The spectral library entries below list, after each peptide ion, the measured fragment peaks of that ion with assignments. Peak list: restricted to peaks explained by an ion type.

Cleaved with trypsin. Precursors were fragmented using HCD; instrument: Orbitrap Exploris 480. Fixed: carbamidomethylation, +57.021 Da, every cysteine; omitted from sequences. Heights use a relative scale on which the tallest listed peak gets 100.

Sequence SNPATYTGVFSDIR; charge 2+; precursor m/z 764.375
120.08 12 imm F
136.08 27 imm Y
175.12 40 y1
202.08 50 b2
252.13 15 internal-PAT-H2O
270.14 36 internal-PAT
288.20 71 y2
299.14 18 b3
342.18 13 a4
370.17 18 b4
386.20 10 y3-NH3
433.21 9 internal-PATY
453.21 9 b5-H2O
490.27 10 y4
534.26 11 internal-PATYT
634.28 9 b6
637.33 32 y5
654.83 50 y12-H2O 2+
663.84 86 y12 2+
793.42 77 y7
894.47 100 y8
1057.53 80 y9
1141.56 41 y10-NH3
1158.58 98 y10
1229.62 27 y11
1326.67 36 y12
Probability correct: 99%

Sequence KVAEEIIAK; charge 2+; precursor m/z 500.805
101.11 6 a1
102.05 2 imm E
129.10 100 y1-H2O
130.09 10 y1-NH3
147.11 19 y1
200.14 2 y2-H2O
200.18 2 a2
201.12 3 y2-NH3
210.16 3 b2-H2O
211.14 3 b2-NH3
218.15 14 y2
228.17 4 b2
330.13 5 internal-AEE
331.23 6 y3
410.23 2 b4-H2O
443.21 9 internal-AEEI
444.32 3 y4
492.29 16 precursor-NH3 2+
557.29 3 b5
573.37 4 y5
642.39 2 a6
653.36 3 b6-NH3
670.38 8 b6
702.40 8 y6
755.46 2 a7
773.44 50 y7
783.46 7 b7
854.49 3 b8
872.51 26 y8
Probability correct: 99%